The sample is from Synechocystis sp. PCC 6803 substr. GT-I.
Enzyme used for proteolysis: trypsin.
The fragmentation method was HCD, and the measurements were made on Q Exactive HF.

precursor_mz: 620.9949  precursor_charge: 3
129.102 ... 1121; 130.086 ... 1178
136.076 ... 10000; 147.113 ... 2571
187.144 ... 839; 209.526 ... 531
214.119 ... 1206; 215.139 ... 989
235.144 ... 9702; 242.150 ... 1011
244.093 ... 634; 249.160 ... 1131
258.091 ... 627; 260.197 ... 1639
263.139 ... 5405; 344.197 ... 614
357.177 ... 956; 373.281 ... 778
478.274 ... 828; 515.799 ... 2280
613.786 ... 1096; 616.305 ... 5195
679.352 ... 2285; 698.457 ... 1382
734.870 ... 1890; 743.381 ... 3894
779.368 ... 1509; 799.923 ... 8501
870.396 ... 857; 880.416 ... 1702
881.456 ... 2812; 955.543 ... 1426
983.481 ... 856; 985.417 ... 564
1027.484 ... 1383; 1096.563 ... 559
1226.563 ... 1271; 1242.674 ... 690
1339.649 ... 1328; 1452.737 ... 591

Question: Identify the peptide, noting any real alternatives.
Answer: VYLQDPDGRDTVELIK [99%]

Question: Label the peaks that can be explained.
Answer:
129.102	y_1-H2O
130.086	y_1-NH3
136.076	immonium Y
147.113	y_1
187.144	y_3++
235.144	a_2
242.150	internal LQ
244.093	internal QD
260.197	y_2
263.139	b_2
357.177	internal LQD
373.281	y_3
515.799	y_9++
679.352	y_12++
734.870	y_13-NH3++
743.381	y_13++
799.923	y_14++
870.396	b_8-H2O
881.456	y_15++
1027.484	b_9-NH3
1242.674	y_11

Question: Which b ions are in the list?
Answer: b2.

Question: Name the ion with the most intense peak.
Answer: Identity of m/z 136.076: immonium Y - the immonium ion of tyrosine.